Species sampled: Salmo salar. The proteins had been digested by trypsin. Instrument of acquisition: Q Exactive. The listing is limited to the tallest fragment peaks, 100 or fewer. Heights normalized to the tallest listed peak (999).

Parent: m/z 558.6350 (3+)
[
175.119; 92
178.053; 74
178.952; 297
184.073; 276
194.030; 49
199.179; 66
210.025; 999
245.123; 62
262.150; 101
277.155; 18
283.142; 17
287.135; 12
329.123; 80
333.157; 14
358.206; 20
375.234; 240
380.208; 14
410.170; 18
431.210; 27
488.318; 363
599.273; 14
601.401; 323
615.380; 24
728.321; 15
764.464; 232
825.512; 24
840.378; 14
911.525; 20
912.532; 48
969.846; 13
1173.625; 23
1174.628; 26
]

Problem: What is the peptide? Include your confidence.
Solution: GQTTLDFFYLIISR
Confidence: 0.99

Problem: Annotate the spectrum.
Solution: y1 (175.12), y2 (262.15), y3 (375.23), y4 (488.32), y5 (601.40), y6 (764.46), y7 (911.53), y9 (1173.63), b3 (287.14), y2-NH3 (245.12), y3-NH3 (358.21), int YL (277.16), int DFF (410.17), int TTLD (431.21), y9 isotope (1174.63)

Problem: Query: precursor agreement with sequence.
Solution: Referenced to the computed m/z of 558.6348, the error is +0.4 ppm.

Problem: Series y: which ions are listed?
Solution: y1, y2, y3, y4, y5, y6, y7 and y9.